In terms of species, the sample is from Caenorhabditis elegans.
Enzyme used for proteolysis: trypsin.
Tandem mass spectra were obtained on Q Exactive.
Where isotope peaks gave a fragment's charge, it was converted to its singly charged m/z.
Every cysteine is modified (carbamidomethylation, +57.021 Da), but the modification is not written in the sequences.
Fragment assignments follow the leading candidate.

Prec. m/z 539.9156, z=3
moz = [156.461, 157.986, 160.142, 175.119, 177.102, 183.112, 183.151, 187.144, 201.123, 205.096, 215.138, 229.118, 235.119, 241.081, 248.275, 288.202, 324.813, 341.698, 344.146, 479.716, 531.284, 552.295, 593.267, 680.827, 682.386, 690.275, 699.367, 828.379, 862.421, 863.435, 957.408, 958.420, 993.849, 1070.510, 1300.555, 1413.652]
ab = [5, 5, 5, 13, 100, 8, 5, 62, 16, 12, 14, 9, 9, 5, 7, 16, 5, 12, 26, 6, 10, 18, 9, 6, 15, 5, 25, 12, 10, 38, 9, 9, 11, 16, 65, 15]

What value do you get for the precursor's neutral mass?
The value is 1616.725 Da, the product of (m/z − 1.00728) and 3.

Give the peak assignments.
ion	m/z
y1+	175.119
y2+	288.202
y4+	531.284
y6+	828.379
y7+	957.408
y8+	1070.510
y9++	593.267
y10+	1300.555
y11+	1413.652
b2+	205.096
a2+	177.102
LD-CO internal	201.123
LD internal	229.118
LDD internal	344.146

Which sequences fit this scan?
GFLDDIECHNELR
Match confidence: 0.99